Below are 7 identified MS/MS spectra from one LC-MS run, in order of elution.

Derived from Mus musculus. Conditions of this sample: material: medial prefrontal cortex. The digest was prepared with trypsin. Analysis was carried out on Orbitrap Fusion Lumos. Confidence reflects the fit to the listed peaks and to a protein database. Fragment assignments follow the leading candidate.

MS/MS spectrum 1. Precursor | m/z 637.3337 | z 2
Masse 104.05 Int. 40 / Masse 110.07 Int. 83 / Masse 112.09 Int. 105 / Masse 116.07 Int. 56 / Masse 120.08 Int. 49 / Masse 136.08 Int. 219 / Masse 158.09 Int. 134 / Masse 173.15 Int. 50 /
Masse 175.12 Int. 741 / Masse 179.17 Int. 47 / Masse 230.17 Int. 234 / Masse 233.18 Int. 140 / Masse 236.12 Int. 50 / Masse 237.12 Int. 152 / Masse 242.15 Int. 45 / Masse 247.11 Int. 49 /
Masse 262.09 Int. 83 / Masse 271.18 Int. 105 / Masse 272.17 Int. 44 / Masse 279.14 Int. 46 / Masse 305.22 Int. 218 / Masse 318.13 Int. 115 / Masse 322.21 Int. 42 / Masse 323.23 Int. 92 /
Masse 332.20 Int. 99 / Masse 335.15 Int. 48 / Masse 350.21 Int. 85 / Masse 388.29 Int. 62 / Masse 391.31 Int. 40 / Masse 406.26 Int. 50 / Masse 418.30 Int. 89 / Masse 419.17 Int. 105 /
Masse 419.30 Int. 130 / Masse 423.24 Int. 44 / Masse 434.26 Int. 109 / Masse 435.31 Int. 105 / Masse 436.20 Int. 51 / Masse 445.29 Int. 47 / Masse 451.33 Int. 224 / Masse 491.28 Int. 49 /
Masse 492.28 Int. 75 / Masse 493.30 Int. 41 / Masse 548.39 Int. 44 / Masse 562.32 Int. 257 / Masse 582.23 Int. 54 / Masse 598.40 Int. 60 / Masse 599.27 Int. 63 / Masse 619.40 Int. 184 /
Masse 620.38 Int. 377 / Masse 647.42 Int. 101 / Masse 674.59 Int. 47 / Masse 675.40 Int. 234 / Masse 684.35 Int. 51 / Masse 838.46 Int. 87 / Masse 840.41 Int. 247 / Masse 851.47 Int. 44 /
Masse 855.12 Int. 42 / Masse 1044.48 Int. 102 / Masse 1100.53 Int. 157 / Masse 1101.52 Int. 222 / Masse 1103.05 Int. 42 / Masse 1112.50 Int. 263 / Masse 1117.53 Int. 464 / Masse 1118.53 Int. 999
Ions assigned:
175.12 y1+
335.15 y2+
436.20 y3+
599.27 y4+
840.41 y7+
434.26 b1+
562.32 b3+
675.40 b4+
838.46 b5+
158.09 y1-NH3+
318.13 y2-NH3+
419.17 y3-NH3+
582.23 y4-NH3+
406.26 a1+
242.15 int AGI
112.09 R-NH3 immonium
136.08 Y immonium
305.22 tag ion
Possible peptides:
* [TMTpro]-EAGIYTC[Carbamidomethyl]R: 0.99
Elemental formula: C48[13C]7H89N13[15N]2O17S
Order not shown by the fragments: A2-G3

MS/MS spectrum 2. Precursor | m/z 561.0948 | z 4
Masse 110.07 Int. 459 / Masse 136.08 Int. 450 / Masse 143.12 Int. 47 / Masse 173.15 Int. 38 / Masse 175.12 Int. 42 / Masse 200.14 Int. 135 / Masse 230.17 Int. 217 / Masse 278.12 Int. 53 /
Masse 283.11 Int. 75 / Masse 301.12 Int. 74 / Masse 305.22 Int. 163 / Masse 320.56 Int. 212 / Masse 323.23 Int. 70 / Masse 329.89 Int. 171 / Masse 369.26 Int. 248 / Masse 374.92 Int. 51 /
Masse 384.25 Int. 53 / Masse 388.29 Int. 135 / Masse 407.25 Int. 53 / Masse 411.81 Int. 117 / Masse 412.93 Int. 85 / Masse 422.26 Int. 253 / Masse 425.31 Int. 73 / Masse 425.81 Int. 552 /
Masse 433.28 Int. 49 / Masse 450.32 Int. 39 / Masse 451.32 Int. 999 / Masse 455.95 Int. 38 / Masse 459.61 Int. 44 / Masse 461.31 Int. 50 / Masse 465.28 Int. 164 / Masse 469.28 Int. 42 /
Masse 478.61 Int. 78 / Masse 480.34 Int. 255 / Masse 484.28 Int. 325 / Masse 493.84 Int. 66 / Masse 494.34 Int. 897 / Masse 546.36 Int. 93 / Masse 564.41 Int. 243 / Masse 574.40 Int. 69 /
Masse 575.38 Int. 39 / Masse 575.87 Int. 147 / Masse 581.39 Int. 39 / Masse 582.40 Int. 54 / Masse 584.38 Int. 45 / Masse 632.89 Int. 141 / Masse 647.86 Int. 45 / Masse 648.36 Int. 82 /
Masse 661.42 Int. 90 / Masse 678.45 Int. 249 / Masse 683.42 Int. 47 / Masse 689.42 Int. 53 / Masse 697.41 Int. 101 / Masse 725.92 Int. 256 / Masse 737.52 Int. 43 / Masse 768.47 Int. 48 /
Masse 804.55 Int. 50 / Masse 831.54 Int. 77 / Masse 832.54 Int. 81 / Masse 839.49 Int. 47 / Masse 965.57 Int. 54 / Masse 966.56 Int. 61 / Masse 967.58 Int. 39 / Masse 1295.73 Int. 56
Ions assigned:
451.32 y1+
564.41 y2+
678.45 y3+
737.52 b1+
369.26 b1++
425.81 b2++
494.34 b3++
329.89 b3+++
575.87 b4++
384.25 b4+++
632.89 b5++
422.26 b5+++
697.41 b6++
465.28 b6+++
725.92 b7++
484.28 b7+++
839.49 b9++
661.42 y3-NH3+
831.54 y5-NH3+
278.12 int YN
283.11 int NEG-H2O
301.12 int NEG
110.07 H immonium
136.08 Y immonium
305.22 tag ion
832.54 y5-NH3+ M+1
Possible peptides:
* [TMTpro]-K[TMTpro]LHYNEGLNIK[TMTpro]: 0.99
Elemental formula: C84[13C]21H172N20[15N]6O26
Order not shown by the fragments: none

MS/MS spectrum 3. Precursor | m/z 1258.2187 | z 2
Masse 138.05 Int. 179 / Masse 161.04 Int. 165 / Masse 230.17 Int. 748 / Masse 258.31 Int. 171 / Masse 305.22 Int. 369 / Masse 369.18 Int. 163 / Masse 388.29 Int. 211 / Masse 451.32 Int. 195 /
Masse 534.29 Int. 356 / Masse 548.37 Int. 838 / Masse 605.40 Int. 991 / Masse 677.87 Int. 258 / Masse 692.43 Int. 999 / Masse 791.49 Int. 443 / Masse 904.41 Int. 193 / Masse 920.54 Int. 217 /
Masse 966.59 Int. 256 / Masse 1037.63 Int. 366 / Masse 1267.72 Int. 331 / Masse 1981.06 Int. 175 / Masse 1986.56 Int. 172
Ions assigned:
451.32 y1+
548.37 y2+
605.40 y3+
692.43 y4+
791.49 y5+
920.54 y6+
534.29 b3+
966.59 b4+
1037.63 b5+
1267.72 b7+
677.87 b8++
305.22 tag ion
Possible peptides:
* [TMTpro]-GGDK[TMTpro]ATESLQEVSGPK[TMTpro]: 0.99
Elemental formula: C90[13C]21H186N22[15N]6O36
Order not shown by the fragments: G1-D3, T6-E7, L9-Q10

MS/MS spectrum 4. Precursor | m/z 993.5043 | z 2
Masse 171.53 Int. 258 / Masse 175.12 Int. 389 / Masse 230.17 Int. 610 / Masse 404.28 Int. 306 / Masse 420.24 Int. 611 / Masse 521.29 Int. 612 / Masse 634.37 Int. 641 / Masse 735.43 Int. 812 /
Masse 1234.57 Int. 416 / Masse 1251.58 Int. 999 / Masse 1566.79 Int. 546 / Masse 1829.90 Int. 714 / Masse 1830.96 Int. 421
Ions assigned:
175.12 y1+
1251.58 y10+
1566.79 y13+
420.24 b1+
521.29 b2+
634.37 b3+
735.43 b4+
1234.57 y10-NH3+
Possible peptides:
* [TMTpro]-DTITPQQSYVNMER: 0.90
Elemental formula: C78[13C]7H137N21[15N]2O29S
Order not shown by the fragments: P5-E13

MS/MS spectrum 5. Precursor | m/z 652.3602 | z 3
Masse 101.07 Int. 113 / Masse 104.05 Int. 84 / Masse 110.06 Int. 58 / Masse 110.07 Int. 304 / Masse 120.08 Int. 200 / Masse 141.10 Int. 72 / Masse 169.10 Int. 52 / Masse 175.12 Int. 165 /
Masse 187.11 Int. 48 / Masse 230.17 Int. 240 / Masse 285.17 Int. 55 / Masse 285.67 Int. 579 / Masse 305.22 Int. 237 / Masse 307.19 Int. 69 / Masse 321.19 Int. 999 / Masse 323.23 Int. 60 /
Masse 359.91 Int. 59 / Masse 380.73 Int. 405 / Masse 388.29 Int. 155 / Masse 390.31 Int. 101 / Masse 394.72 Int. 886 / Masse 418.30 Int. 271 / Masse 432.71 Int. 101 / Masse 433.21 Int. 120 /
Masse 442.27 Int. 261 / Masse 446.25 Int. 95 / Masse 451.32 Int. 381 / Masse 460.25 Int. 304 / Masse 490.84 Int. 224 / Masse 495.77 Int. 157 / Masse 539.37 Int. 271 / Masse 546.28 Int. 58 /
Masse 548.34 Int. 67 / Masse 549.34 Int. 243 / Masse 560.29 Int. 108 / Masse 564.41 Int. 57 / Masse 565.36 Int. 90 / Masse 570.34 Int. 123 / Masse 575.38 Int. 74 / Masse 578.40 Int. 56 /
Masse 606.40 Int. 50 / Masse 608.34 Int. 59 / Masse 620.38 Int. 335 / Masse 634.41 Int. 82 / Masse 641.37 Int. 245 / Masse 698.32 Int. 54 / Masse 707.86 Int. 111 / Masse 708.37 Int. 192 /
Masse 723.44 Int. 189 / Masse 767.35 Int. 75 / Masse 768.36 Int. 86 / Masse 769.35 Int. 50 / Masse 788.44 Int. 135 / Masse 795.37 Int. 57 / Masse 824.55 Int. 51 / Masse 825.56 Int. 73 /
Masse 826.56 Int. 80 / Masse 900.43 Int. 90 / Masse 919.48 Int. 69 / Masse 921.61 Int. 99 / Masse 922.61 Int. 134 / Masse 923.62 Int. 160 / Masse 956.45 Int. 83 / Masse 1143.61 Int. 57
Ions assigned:
451.32 y1+
565.36 y2+
723.44 y4+
442.27 b1+
570.34 b2+
285.67 b2++
641.37 b3+
321.19 b3++
788.44 b4+
394.72 b4++
919.48 b5+
460.25 b5++
495.77 b6++
560.29 b7++
548.34 y2-NH3+
101.07 Q immonium
104.05 M immonium
110.07 H immonium
120.08 F immonium
305.22 tag ion
Possible peptides:
* [TMTpro]-HQAFMAELASNK[TMTpro]: 0.99
Elemental formula: C74[13C]14H141N19[15N]4O24S
Order not shown by the fragments: A9-S10

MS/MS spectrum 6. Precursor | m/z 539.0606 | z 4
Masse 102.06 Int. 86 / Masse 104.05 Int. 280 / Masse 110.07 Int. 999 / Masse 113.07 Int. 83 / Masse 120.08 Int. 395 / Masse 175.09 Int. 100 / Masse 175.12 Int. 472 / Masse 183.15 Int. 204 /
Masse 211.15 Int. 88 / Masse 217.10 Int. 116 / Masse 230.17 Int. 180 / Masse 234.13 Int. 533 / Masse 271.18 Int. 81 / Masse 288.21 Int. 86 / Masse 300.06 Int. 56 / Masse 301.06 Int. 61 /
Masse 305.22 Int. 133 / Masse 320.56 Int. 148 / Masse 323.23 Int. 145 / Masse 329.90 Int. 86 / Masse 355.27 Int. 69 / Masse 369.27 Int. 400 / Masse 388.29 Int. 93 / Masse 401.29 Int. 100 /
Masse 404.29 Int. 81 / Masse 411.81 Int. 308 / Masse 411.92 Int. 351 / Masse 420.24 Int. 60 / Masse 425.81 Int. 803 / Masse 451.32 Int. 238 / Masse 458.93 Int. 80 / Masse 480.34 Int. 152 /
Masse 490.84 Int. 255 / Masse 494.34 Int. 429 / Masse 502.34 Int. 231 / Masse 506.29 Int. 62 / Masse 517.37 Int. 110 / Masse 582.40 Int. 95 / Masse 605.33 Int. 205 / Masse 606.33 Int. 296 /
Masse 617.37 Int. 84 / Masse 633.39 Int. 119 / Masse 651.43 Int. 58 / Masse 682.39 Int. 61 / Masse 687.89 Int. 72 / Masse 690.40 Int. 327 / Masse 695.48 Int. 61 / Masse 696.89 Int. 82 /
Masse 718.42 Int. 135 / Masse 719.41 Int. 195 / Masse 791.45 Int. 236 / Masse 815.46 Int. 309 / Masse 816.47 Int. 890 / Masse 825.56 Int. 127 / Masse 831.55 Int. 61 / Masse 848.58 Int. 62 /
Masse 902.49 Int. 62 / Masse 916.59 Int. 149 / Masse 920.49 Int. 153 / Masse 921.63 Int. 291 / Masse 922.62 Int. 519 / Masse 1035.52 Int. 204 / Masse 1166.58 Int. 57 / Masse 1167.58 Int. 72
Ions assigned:
175.12 y1+
288.21 y2+
401.29 y3+
502.34 y4+
633.39 y5+
690.40 y6+
791.45 y7+
920.49 y8+
1035.52 y9+
1166.58 y10+
369.27 b1++
425.81 b2++
494.34 b3++
329.90 b3+++
617.37 b5++
411.92 b5+++
271.18 y2-NH3+
902.49 y8-H2O+
718.42 precursor+++
102.06 E immonium
104.05 M immonium
110.07 H immonium
305.22 tag ion
1167.58 y10+ M+1
Possible peptides:
* [TMTpro]-K[TMTpro]IHMDETGMTILR: 0.99
Elemental formula: C81[13C]14H163N21[15N]4O26S2
Order not shown by the fragments: none

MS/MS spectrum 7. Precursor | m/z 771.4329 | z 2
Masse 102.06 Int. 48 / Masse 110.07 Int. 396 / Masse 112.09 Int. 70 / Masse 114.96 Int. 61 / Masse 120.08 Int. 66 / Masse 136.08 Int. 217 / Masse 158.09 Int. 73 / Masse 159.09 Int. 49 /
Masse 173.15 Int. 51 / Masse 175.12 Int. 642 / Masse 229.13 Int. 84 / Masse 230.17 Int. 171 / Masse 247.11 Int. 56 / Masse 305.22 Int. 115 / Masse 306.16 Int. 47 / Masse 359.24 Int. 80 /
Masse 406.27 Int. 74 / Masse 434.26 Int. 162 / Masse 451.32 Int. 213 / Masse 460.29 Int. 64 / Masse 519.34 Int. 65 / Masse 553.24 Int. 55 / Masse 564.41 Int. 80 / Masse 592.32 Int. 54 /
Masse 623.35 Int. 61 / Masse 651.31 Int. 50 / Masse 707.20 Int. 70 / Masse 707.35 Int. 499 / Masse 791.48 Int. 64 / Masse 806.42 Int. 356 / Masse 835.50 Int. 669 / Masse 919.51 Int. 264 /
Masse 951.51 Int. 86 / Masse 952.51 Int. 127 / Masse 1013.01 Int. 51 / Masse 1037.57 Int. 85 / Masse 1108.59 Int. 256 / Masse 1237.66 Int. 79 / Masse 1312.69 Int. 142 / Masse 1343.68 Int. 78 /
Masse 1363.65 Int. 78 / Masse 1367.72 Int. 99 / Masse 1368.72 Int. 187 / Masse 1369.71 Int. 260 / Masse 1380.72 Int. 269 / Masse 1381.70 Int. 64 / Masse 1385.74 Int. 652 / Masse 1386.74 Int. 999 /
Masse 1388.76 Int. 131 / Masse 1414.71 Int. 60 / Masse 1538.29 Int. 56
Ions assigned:
175.12 y1+
359.24 y3+
460.29 y4+
623.35 y5+
835.50 y7+
1037.57 y9+
1108.59 y10+
434.26 b1+
592.32 b3+
707.35 b4+
806.42 b5+
919.51 b6+
1367.72 b10+
158.09 y1-NH3+
229.13 y2-NH3+
406.27 a1+
102.06 E immonium
112.09 R-NH3 immonium
136.08 Y immonium
305.22 tag ion
Possible peptides:
* [TMTpro]-EASDVLYTIAR: 0.99
Elemental formula: C62[13C]7H113N15[15N]2O22
Order not shown by the fragments: I9-A10